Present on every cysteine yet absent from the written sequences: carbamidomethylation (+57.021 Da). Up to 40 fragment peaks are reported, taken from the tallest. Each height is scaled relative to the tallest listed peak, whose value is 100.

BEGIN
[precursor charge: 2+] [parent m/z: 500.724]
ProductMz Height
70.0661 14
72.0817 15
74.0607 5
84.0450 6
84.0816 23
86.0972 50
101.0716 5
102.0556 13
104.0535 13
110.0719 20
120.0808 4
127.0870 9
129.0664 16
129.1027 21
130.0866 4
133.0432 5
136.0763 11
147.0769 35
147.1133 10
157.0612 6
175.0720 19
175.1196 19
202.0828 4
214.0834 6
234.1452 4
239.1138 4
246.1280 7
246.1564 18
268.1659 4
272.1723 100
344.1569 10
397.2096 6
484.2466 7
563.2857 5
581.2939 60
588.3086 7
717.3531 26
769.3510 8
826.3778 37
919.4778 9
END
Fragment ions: y1+ (147.11); y2+ (234.15); y3+ (397.21); y4+ (484.25); y5+ (581.29); y7+ (769.35); y8+ (826.38); b2+ (175.07); y1-H2O+ (129.10); y1-NH3+ (130.09); y5-H2O+ (563.29); b2-H2O+ (157.06); b3-H2O+ (214.08); a2+ (147.08); int. SGG (202.08); imm. P (70.07); imm. K-NH3 (84.08); imm. M (104.05); imm. Y (136.08)
Interpretation: SSGGMPSYSK (0.99)
PTMs: none; Elemental formula: C41H65N11O16S; Monoisotopic mass: 999.4331 Da; Bond coverage: 7 of 9; Precursor neutral mass: 999.433 Da; Order not shown by the fragments: G4-M5

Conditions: Sampled organism(s): Enterobacter cloacae. Conditions of this sample: strain: ATCC 23355; material: cell lysate; extract: streptavidin enrichment of click-labelled proteins. Peptides were produced with trypsin as the protease. The spectra were recorded on Q Exactive Plus. Processing: isotope clusters collapsed and converted to charge 1; other peaks left as measured.